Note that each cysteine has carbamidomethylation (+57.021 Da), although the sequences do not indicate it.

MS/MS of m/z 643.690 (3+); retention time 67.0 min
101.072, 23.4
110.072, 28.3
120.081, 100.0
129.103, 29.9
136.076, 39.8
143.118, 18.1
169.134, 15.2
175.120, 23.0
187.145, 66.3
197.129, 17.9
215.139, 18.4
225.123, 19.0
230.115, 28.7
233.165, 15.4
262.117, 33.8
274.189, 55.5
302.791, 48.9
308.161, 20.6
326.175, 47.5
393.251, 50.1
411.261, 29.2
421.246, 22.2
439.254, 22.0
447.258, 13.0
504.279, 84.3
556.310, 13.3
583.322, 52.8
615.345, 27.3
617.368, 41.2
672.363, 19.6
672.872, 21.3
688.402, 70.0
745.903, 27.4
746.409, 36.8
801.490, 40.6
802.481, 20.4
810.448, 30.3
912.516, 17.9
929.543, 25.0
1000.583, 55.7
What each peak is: y4 = 447.258, y5 = 504.279, y6 = 617.368, y7 = 688.402, y8 = 801.490, y9 = 929.543, y10 = 1000.583, y12^2 = 615.345, y13^2 = 672.363, y14^2 = 745.903, b2 = 225.123, b3 = 326.175, b4 = 439.254, y1-H2O = 129.103, y9-NH3 = 912.516, y11-NH3^2 = 556.310, b3-H2O = 308.161, b4-H2O = 421.246, a2 = 197.129, a4 = 411.261, LT-CO internal = 187.145, LT internal = 215.139, TQ internal = 230.115, FN internal = 262.117, immonium Q = 101.072, immonium F = 120.081, y14^2 isotope = 746.409
Leading candidate: (pyro)-QLTIFNTQAQIAIGGKDK
Posterior probability: 99%
Elemental formula: C86H141N23O27 | Theoretical neutral mass: 1928.0367 Da | Explained intensity: 69% | Backbone bonds with an ion: 12 of 17 | Order taken from the database: Q1-L2, T7-Q8, G15-K18

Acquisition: Species in the dataset: Mus musculus and Rattus norvegicus. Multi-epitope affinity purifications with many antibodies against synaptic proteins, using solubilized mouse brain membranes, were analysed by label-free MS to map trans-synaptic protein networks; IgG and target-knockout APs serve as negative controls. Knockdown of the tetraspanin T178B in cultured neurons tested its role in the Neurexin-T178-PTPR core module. The protease here was trypsin. Fragmentation mode: HCD.